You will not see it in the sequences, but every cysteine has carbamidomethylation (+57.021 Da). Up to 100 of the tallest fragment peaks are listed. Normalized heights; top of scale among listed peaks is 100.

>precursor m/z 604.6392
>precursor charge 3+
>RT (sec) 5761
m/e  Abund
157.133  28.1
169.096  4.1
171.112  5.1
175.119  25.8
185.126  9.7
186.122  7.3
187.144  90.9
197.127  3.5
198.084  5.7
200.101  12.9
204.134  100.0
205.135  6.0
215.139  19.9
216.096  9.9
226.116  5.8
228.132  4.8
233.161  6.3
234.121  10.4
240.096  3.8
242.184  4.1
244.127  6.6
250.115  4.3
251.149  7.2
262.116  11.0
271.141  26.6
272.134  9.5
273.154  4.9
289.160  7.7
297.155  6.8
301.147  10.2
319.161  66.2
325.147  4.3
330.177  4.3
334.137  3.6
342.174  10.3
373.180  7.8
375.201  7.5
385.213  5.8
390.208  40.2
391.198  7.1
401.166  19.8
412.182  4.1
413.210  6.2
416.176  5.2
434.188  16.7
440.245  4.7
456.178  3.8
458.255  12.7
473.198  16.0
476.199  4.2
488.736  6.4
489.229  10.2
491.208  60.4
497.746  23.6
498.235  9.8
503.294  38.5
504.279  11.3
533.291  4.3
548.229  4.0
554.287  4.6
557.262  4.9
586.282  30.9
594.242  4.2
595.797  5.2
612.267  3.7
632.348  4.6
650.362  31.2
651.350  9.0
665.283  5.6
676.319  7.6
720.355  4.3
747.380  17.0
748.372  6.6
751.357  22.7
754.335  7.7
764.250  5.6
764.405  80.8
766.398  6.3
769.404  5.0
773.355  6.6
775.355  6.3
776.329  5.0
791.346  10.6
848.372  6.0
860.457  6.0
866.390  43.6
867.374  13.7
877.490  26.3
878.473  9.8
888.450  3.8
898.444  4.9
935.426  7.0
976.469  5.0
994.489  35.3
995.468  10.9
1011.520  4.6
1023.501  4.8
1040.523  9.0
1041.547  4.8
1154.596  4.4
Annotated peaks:
175.12	y1+ +R
289.16	y2+ +N
390.21	y3+ +T
503.29	y4+ +I
650.36	y5+ +F
764.41	y6+ +N
877.49	y7+ +L
1154.60	y9+ +NY
271.14	b3+ +AAQ
342.17	b4+ +A
413.21	b5+ +A
557.26	b7+ +GS
935.43	b10+ +TNY
272.13	y2-NH3+
373.18	y3-NH3+
632.35	y5-H2O+
747.38	y6-NH3+
860.46	y7-NH3+
325.15	b4-NH3+
200.10	AAG internal
216.10	AGS internal
375.20	LNF internal
391.20	NYL internal
Possible identities:
  AAQAAGSTNYLNFITNR - 99%
Modified residues: none | Elemental formula: C78H122N24O26 | Monoisotopic mass: 1810.8962 Da | Error: -0.2 ppm | Backbone bonds with an ion: 12 of 16 | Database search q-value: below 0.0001 | From protein: 3-hydroxyacyl-coa dehydrogenase oxidoreductase protein (Rmet_0386, Q1LRF4) | Residues: 644-660 | Residues the ladder does not order: A1-Q3, G6-S7, N9-Y10

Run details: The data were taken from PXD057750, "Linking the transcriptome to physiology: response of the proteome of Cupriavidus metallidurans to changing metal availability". This sample is of Cupriavidus metallidurans CH34 origin. Conditions of this sample: medium: Tris-buffered mineral salt medium with sodium gluconate. Proteins were digested with trypsin. Instrument and fragmentation method: Orbitrap Exploris 480, HCD.